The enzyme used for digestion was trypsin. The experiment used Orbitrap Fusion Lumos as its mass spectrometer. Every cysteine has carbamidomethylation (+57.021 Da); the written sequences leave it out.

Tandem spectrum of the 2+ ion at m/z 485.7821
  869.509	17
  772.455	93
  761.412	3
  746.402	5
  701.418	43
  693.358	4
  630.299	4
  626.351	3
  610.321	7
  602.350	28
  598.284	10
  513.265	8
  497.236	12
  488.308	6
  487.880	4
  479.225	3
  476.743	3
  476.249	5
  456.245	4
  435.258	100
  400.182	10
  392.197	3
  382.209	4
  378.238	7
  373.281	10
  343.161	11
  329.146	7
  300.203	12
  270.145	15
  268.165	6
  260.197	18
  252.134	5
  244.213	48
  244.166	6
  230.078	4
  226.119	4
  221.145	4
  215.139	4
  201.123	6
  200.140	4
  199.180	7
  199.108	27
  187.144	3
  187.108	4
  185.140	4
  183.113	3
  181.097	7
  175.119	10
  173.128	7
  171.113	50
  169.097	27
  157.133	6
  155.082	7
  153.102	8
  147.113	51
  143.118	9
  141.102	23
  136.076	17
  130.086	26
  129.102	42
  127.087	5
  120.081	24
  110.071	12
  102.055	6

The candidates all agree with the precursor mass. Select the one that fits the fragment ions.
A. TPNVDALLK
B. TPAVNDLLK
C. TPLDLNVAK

The answer is B. Matched b and y ions by option: 8 for A, 12 for B and 5 for C.

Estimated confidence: very strong
Fragment assignments: 147.113 [y1], 260.197 [y2], 373.281 [y3], 488.308 [y4], 602.350 [y5], 701.418 [y6], 772.455 [y7], 869.509 [y8], 435.258 [y8(2+)], 199.108 [b2], 270.145 [b3], 598.284 [b6], 129.102 [y1-H2O], 130.086 [y1-NH3], 181.097 [b2-H2O], 252.134 [b3-H2O], 693.358 [b7-H2O], 171.113 [a2], 141.102 [PA-CO internal], 169.097 [PA internal], 230.078 [ND internal], 268.165 [PAV internal], 329.146 [VND internal], 343.161 [NDL internal], 382.209 [PAVN internal], 400.182 [AVND internal], 456.245 [NDLL internal], 497.236 [PAVND internal], 610.321 [PAVNDL internal]